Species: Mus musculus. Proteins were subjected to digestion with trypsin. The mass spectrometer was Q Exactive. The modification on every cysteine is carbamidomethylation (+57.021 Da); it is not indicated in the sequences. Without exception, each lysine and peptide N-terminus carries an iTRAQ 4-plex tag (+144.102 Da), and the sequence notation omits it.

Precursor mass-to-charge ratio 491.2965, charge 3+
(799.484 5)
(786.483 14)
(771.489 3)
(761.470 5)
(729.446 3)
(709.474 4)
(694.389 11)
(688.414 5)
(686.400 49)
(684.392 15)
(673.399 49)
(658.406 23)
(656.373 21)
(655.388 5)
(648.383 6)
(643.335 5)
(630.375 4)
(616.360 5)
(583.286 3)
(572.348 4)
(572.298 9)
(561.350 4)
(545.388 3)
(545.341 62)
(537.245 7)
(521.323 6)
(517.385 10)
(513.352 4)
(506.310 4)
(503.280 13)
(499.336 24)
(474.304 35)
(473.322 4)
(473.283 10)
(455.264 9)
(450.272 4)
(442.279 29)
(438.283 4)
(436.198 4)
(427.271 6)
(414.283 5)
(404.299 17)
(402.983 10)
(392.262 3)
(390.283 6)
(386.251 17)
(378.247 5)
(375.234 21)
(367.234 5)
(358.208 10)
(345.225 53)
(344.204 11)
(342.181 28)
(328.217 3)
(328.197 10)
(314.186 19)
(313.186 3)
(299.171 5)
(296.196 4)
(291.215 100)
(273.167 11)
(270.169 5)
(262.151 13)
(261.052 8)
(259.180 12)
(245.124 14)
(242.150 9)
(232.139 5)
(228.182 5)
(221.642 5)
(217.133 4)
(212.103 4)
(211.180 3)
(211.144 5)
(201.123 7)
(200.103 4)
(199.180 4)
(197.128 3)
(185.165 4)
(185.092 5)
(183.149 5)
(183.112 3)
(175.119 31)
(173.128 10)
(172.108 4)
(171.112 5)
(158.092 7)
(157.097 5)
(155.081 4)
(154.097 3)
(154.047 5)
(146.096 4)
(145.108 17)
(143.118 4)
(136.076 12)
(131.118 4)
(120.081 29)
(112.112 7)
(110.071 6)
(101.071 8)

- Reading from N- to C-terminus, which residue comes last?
  R (arginine).

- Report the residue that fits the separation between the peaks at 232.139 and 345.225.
  Gap: 113.086 | Match: leucine or isoleucine (L/I) | Residue mass: 113.084

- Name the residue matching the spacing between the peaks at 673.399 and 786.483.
  A gap of 113.084 fits leucine or isoleucine (L/I), residue mass 113.084.

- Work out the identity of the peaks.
  101.071 (imm Q), 120.081 (imm F), 143.118 (int. AV-CO), 145.108 (intact tag), 158.092 (y1-NH3), 171.112 (int. AV), 172.108 (int. QA-CO), 173.128 (int. LS-CO), 175.119 (y1), 183.112 (int. LS-H2O), 183.149 (int. LP-CO), 200.103 (int. QA), 201.123 (int. LS), 211.144 (int. LP), 232.139 (b1), 242.150 (int. LQ), 245.124 (y2-NH3), 262.151 (y2), 299.171 (int. QAV), 313.186 (int. LQA), 328.197 (y6-H2O++), 342.181 (int. PPF), 344.204 (y9+++), 345.225 (b2), 358.208 (y3-NH3), 375.234 (y3), 414.283 (a3), 442.279 (b3), 455.264 (int. LPPF), 474.304 (y4), 521.323 (b4-H2O), 545.341 (y5), 655.388 (y6-H2O), 656.373 (y6-NH3), 658.406 (a5), 673.399 (y6), 686.400 (b5), 771.489 (a6), 786.483 (y7), 799.484 (b6)

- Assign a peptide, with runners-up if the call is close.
  1. SLPPFLQAVLSR [0.99]